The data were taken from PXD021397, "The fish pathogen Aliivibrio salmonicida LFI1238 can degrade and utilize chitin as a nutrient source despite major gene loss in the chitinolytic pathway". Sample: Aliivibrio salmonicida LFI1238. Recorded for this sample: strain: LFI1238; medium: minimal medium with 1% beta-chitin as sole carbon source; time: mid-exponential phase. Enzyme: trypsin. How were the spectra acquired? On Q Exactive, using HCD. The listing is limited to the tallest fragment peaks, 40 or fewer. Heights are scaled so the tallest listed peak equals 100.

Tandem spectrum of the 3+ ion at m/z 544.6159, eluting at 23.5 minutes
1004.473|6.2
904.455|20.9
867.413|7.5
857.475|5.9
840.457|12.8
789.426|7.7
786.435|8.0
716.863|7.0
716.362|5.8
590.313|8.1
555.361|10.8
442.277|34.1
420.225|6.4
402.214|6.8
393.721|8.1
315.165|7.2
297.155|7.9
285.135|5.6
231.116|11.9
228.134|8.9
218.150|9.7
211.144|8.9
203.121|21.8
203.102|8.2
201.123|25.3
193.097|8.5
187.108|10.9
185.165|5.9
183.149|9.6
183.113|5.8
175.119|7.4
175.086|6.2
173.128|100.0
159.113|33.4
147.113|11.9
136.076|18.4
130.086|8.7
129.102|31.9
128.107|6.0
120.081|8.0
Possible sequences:
1. TVINSIHFHYW(ox)AK - 90%
Modified residues: oxidation on W11; Mass error: +0.2 ppm; Protein: Exported protein, putative phage protein (VSAL_I1922, B6EGM7); Residues: 161-173; Species: Aliivibrio salmonicida; Precursor neutral mass: 1630.826 Da
Fragment annotation: 147.113 is y(1) | 218.150 is y(2) | 420.225 is y(3) | 867.413 is y(6) | 1004.473 is y(7) | 716.362 is y(11) 2+ | 201.123 is b(2) | 129.102 is y(1)-H2O | 130.086 is y(1)-NH3 | 402.214 is y(3)-H2O | 183.113 is b(2)-H2O | 173.128 is a(2) | 297.155 is int INS-H2O | 315.165 is int INS | 120.081 is Imm-F | 136.076 is Imm-Y | 716.863 is y(11) 2+ iso1